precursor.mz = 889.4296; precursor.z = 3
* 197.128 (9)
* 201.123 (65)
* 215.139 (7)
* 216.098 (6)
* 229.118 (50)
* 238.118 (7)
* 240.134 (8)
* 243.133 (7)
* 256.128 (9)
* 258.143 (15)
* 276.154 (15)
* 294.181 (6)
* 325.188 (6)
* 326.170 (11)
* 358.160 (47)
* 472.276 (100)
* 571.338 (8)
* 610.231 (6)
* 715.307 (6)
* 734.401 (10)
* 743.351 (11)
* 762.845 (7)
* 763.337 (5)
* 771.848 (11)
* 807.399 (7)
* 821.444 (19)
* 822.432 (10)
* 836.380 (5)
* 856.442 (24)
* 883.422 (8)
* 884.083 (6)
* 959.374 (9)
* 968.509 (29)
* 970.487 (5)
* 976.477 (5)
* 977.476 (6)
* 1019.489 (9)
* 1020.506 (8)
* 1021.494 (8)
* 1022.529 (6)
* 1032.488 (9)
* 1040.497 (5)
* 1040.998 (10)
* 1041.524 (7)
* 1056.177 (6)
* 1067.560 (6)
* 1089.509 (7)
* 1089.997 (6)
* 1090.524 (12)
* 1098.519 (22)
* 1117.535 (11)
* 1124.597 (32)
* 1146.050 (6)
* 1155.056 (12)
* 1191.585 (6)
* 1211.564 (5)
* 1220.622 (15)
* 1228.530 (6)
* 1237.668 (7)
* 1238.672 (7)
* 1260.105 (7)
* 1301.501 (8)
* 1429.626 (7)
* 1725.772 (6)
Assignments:
y2 +EK	276.154
y4 +PV	472.276
y5 +V	571.338
y6 +Y	734.401
y7 +S	821.444
y8 +F	968.509
y9 +V	1067.560
y10 +G	1124.597
y11 +I	1237.668
y17++	976.477
y18++ +E	1040.998
y19++ +D	1098.519
y20++ +I	1155.056
b2 +DL	229.118
b3 +E	358.160
b6 +IDE	715.307
b11	1301.501
b12 +K	1429.626
b13++ +I	771.848
y2-H2O	258.143
y18-NH3++	1032.488
y19-NH3++	1089.997
y20-H2O++	1146.050
b13-H2O++	762.845
b13-NH3++	763.337
b19-NH3++	1089.509
a2	201.123
precursor-H2O+++	883.422
internal VP	197.128
internal LE-CO	215.139
internal LE	243.133
internal PVE	326.170
y11 13C	1238.672
Candidate peptides:
* DLEIDESAQYDKIGVFSYVPVEK with a sodium ion in place of a proton (+21.982 Da) (unlocalised) 0.90
Protein match: Spore membrane component (BATR1942_09340, A0ABM5LYI6)
Protein positions: 313-335
Taxon: Bacillus atrophaeus

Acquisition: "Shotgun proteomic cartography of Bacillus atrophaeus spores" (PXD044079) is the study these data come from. Sample organism: Bacillus atrophaeus ATCC 9372. Sample conditions: strain: ATCC 9372; material: spores; extract: SDS-PAGE single band, trypsin digest. The digestion used trypsin. Mass spectrometer used: Q Exactive HF.